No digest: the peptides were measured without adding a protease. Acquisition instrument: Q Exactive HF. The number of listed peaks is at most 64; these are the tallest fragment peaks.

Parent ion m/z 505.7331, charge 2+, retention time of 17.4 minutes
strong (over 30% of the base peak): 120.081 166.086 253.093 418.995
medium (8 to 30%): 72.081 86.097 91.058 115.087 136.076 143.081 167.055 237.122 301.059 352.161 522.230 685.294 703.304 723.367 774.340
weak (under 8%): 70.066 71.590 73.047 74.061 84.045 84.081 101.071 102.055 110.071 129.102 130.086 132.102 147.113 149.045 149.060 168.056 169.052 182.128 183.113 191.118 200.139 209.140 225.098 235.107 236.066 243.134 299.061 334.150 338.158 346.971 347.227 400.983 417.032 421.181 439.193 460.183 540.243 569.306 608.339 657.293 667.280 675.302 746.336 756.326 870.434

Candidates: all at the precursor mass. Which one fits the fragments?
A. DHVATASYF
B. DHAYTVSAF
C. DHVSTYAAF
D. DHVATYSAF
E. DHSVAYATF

It is C, DHVSTYAAF. Matching b and y ions: 3 for A, 4 for B, 8 for C, 5 for D and 3 for E.

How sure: 99%
Assigned peaks: 72.081: imm(V), 74.061: imm(T), 110.071: imm(H), 115.087: internal AA-CO, 120.081: imm(F), 136.076: imm(Y), 143.081: internal AA, 166.086: y1, 225.098: a2, 235.107: internal YA, 237.122: y2, 253.093: b2, 334.150: b3-H2O, 352.161: b3, 421.181: b4-H2O, 439.193: b4, 522.230: b5-H2O, 540.243: b5, 685.294: b6-H2O, 703.304: b6, 756.326: b7-H2O, 774.340: b7